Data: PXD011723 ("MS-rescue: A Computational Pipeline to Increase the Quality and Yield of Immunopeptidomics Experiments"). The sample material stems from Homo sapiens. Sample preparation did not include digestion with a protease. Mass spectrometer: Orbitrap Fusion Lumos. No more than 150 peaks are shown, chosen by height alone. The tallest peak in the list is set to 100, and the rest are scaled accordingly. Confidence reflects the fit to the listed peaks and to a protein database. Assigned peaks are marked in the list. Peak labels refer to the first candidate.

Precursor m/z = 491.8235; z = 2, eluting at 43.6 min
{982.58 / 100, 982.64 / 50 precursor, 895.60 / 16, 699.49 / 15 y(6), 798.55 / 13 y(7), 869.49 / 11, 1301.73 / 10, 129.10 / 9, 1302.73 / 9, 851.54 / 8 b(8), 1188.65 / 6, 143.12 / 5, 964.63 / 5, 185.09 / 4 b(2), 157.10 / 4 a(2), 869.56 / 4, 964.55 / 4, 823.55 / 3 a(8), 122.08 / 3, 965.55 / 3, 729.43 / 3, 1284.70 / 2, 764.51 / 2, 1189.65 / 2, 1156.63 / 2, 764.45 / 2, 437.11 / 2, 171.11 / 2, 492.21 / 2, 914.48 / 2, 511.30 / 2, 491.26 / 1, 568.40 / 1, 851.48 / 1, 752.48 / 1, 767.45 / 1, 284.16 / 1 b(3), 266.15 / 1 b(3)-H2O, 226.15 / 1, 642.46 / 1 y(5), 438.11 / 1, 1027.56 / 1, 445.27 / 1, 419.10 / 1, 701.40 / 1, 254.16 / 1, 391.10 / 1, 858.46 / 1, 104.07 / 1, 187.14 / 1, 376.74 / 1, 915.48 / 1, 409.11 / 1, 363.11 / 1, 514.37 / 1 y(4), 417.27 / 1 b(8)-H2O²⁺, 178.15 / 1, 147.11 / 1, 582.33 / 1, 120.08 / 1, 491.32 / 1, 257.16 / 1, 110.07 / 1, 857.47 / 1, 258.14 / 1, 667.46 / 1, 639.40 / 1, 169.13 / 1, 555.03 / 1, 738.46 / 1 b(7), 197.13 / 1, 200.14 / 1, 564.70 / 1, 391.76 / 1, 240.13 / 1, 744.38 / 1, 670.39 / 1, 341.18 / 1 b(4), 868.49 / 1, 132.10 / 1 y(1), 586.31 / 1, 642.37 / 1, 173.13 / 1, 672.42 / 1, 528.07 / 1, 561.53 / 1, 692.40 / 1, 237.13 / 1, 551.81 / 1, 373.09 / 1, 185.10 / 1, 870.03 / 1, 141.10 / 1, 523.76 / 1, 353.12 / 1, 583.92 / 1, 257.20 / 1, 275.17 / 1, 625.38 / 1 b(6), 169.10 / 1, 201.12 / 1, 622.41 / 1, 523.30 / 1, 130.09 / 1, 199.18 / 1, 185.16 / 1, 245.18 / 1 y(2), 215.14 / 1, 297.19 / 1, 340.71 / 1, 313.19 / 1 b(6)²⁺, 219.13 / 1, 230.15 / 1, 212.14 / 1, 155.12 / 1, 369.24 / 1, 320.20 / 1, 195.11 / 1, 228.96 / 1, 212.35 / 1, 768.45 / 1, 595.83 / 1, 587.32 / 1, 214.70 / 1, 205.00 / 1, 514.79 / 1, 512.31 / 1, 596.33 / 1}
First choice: SPVGKRLLL 99%
Modifications: none
Monoisotopic mass: 981.6335 Da
Intensity explained: 29%
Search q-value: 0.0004
Species: Homo sapiens
Residues the ladder does not order: S1-P2